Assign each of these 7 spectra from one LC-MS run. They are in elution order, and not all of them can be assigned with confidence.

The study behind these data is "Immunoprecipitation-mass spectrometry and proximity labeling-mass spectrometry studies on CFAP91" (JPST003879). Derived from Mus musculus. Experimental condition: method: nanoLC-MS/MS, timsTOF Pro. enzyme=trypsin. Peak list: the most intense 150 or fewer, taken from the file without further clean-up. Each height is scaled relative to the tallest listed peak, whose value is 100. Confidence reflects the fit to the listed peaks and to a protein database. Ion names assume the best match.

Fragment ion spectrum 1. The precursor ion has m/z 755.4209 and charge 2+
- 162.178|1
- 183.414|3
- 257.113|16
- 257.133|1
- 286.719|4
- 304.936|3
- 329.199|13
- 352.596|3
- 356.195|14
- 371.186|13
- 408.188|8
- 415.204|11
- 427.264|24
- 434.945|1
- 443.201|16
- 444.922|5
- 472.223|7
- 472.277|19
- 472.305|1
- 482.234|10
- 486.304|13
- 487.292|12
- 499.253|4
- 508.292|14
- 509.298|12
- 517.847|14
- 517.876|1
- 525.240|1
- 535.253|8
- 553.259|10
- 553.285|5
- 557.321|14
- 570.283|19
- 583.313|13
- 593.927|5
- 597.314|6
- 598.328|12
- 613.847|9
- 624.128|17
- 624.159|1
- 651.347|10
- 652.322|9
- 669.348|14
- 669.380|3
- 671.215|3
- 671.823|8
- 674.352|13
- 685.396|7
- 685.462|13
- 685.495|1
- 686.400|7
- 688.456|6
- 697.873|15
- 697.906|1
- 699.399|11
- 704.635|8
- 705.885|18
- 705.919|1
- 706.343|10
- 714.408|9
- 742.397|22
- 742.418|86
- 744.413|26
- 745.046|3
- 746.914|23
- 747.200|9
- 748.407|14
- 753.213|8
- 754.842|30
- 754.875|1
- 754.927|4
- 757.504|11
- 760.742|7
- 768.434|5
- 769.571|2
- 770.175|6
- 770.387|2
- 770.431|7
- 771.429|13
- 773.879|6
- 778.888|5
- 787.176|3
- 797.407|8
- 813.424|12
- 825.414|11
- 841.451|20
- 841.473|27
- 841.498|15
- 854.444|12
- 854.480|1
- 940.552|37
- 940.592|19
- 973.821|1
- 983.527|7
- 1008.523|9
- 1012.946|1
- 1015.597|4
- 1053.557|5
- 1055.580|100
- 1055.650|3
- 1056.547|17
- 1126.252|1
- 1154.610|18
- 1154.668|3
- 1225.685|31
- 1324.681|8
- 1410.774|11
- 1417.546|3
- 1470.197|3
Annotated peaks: y_4 at 486.30, y_6 at 685.40, y_7 at 742.42, y_8 at 841.50, y_9 at 940.55, y_10 at 1055.58, y_11 at 1154.67, y_12 at 1225.69, y_14 at 1410.77, y_14^2+ at 705.89, b_4 at 356.20, b_6 at 570.28, b_7 at 669.35, b_8 at 768.43, b_6-NH3 at 553.26, b_7-H2O at 651.35, b_7-NH3 at 652.32, parent-NH3^2+ at 746.91
Rank 1: VGQAVDVVGQAGK(+57.02)PK (prob. 70%)

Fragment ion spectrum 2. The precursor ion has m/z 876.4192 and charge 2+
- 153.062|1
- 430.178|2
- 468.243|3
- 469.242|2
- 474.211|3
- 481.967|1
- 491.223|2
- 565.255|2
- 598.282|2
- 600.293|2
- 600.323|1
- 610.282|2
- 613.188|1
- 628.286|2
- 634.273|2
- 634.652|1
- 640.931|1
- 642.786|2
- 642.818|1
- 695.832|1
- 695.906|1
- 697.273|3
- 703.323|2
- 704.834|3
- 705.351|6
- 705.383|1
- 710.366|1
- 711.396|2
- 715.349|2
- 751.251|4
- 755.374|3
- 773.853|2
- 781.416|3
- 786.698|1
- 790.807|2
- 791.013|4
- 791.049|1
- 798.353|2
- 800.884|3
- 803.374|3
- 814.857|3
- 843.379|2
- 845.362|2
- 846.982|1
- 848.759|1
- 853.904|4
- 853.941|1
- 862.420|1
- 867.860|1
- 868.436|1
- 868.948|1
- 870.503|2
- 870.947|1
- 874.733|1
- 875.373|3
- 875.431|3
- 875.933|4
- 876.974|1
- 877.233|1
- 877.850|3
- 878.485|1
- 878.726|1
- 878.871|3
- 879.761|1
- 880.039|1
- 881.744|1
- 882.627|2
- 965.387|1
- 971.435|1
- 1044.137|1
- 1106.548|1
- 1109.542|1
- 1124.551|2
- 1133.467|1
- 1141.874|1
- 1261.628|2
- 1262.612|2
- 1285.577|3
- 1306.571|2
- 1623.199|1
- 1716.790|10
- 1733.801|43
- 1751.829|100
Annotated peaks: y_4 at 468.24, y_6 at 710.37, y_7 at 781.42, y_10 at 1124.55, y_11 at 1261.63, y_12^2+ at 704.83, y_13^2+ at 755.37, b_4 at 491.22, b_5 at 628.29, b_7 at 843.38, b_8 at 971.44, b_14^2+ at 803.37, y_10-H2O at 1106.55, y_12-H2O^2+ at 695.83, b_5-H2O at 610.28, a_5 at 600.29, parent at 1751.83, y_4 isotope at 469.24
Rank 1: (+57.02)-QGTFHSQQALEYGTK (prob. 40%)

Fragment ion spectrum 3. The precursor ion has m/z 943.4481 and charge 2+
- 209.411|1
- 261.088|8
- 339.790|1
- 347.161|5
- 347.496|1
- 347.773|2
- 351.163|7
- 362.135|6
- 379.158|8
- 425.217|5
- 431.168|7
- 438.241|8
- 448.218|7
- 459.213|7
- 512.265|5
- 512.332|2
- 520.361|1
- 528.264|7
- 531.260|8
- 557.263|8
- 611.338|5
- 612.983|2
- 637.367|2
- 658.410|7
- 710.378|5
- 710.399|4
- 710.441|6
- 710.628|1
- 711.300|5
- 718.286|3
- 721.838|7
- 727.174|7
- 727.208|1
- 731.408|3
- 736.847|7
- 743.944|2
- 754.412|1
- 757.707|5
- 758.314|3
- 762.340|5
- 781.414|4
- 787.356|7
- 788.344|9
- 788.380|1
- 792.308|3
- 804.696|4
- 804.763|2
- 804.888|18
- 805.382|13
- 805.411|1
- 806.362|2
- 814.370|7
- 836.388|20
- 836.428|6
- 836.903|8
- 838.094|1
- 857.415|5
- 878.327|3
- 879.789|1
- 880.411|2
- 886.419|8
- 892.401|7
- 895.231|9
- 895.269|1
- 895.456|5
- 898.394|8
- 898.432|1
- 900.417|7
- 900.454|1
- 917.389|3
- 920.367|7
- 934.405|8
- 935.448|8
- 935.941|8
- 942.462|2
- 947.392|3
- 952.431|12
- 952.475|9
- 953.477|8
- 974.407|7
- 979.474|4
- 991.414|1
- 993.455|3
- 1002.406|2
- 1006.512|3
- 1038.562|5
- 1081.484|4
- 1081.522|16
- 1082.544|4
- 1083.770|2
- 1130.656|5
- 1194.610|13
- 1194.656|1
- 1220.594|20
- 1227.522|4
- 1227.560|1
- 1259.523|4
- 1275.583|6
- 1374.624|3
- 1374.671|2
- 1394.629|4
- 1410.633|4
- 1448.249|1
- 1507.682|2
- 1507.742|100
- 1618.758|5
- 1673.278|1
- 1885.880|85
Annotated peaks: y_3 at 425.22, y_6 at 710.38, y_7 at 781.41, y_8 at 895.46, y_9 at 952.48, y_10 at 1081.52, y_11 at 1194.61, y_14 at 1507.74, y_15^2+ at 804.89, y_16^2+ at 886.42, b_3 at 379.16, b_8 at 934.41, b_9 at 991.41, b_12 at 1275.58, b_13 at 1374.62, y_9-NH3 at 935.45, b_2-NH3 at 261.09, b_3-NH3 at 362.14, b_7-H2O at 787.36, b_7-NH3 at 788.34, b_8-NH3 at 917.39, b_9-NH3 at 974.41, a_3 at 351.16, parent at 1885.88, y_9 isotope at 953.48
Rank 1: NYTPSELEGNAVVSYSR (prob. 99%)

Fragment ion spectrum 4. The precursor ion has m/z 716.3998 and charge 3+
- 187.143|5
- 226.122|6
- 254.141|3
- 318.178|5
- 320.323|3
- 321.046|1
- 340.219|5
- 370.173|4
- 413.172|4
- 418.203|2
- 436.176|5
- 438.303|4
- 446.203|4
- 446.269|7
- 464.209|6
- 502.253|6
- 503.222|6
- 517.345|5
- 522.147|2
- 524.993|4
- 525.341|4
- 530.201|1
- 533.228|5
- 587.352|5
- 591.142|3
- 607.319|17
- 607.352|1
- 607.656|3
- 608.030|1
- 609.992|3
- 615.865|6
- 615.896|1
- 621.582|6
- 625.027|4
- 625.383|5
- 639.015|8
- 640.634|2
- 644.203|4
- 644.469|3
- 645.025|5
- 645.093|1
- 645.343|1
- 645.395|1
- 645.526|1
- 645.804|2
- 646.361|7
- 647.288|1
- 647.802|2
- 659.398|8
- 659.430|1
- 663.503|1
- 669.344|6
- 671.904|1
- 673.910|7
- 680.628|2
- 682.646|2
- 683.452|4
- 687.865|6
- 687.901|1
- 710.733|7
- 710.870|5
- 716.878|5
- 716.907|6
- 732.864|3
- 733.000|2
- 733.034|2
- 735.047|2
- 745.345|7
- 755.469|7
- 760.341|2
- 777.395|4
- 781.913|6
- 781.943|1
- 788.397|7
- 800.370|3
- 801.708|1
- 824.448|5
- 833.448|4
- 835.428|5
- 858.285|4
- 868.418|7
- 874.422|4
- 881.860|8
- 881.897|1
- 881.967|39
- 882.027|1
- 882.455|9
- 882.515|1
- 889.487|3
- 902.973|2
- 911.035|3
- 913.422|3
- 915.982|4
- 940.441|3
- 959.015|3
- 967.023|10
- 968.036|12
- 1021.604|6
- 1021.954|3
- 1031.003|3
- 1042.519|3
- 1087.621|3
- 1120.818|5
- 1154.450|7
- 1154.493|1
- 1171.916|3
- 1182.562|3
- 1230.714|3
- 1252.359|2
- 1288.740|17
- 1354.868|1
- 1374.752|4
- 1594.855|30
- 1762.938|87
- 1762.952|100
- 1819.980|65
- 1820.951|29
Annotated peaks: nothing assigned
Rank 1: no peptide assigned

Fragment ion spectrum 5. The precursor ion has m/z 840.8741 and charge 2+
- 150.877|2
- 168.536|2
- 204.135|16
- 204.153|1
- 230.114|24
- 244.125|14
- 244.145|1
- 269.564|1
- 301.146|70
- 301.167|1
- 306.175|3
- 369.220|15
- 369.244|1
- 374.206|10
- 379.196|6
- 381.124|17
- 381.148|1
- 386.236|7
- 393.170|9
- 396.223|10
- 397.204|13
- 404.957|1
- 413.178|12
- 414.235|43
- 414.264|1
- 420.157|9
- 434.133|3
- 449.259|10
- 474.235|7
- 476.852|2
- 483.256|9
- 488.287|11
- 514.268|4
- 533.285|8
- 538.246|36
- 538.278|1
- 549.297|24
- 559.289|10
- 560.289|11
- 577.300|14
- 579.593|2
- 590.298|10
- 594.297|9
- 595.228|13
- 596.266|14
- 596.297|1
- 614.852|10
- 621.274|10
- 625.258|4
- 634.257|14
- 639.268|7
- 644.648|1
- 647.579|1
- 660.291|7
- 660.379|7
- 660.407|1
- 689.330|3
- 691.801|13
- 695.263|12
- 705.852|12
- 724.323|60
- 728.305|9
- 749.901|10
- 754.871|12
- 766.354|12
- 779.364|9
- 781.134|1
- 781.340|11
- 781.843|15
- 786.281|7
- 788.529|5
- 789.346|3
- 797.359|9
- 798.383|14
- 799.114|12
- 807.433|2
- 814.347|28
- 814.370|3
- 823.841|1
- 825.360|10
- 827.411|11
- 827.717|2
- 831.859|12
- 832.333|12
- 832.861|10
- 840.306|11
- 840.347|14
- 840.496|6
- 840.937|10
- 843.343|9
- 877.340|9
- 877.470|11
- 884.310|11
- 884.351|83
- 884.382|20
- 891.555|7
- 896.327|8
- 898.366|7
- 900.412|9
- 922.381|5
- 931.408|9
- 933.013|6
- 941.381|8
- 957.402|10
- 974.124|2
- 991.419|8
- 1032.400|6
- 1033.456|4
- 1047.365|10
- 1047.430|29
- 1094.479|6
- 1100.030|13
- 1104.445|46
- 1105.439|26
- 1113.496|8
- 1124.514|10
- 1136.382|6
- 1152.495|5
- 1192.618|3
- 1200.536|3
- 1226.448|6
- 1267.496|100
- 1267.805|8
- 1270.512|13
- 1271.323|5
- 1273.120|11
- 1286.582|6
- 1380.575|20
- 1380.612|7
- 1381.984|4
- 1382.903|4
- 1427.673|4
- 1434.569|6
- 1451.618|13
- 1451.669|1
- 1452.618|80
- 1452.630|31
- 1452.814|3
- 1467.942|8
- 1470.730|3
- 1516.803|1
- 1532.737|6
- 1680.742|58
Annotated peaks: nothing assigned
Rank 1: unidentified

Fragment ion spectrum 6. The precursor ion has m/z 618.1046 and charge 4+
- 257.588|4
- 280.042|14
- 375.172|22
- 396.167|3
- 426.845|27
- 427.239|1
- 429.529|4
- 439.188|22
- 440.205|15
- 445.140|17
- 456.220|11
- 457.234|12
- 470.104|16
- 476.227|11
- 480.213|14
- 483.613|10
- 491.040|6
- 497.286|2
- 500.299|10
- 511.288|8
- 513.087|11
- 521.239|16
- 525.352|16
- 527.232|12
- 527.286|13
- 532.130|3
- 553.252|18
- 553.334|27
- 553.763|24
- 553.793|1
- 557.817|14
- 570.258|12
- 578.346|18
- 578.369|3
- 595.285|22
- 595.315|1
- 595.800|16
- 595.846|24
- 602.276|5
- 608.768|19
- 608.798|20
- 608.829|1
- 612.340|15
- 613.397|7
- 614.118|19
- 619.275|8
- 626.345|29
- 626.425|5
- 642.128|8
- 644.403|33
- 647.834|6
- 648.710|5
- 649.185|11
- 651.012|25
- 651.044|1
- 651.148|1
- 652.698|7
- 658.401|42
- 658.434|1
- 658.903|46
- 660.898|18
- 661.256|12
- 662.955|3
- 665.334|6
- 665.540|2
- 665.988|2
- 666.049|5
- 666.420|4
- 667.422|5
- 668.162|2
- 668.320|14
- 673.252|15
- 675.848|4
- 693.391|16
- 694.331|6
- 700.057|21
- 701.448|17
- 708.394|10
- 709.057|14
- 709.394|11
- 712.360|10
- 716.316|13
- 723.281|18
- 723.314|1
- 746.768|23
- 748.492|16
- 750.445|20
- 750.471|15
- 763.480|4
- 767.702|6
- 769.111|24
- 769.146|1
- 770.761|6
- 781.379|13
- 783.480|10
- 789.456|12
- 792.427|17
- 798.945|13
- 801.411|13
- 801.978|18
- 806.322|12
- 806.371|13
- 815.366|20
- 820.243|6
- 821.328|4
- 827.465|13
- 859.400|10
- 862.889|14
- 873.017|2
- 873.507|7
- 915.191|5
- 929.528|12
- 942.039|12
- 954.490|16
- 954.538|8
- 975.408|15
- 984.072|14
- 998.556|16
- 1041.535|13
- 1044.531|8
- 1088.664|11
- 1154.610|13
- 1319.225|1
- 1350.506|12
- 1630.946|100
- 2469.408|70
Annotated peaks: y_5 at 612.34, y_8 at 954.49, y_9 at 1041.54, y_10 at 1154.61, b_6 at 626.35, b_10^2+ at 553.33, b_12^2+ at 658.40, b_15 at 1630.95, b_17^2+ at 929.53, b_19^3+ at 708.39, y_5-NH3 at 595.32, y_17-H2O^2+ at 942.04, parent at 2469.41, b_12^2+ isotope at 658.90
Rank 1: (+57.02)-RQGGLGPIRIPLLSDLNHQISK (prob. 25%)

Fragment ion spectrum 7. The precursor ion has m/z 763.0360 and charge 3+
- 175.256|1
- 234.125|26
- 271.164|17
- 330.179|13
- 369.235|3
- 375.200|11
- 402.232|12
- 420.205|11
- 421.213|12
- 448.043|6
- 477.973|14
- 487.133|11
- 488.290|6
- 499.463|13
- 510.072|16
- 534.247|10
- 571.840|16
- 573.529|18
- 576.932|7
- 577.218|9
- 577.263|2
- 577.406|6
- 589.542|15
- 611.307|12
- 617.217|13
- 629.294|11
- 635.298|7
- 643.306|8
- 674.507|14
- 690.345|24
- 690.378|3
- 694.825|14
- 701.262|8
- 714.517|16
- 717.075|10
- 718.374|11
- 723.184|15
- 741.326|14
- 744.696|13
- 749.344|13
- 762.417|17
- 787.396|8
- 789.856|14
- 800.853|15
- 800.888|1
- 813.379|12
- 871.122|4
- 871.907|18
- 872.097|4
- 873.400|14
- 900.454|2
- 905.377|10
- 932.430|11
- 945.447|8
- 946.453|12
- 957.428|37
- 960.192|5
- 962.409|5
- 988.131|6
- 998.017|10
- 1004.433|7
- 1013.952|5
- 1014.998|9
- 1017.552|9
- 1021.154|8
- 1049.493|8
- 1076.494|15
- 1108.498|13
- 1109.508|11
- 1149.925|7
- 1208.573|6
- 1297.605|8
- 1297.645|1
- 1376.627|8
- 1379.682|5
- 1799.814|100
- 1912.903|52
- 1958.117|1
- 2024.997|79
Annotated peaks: y_4 at 420.21, y_8 at 945.45, y_9 at 1108.50, y_12 at 1379.68, y_12^2+ at 690.35, y_15^2+ at 871.91, y_16 at 1799.81, y_17 at 1912.90, b_3 at 375.20, b_4 at 488.29, a_2 at 234.13, y_9 isotope at 1109.51
Rank 1: NFIIGTFDATVYH(+57.02)MTVDGTK (prob. 20%); alternatively NFIIGTFDATVYHM(+57.02)TVDGTK (prob. 15%)
Too few site-determining ions to place the modification firmly.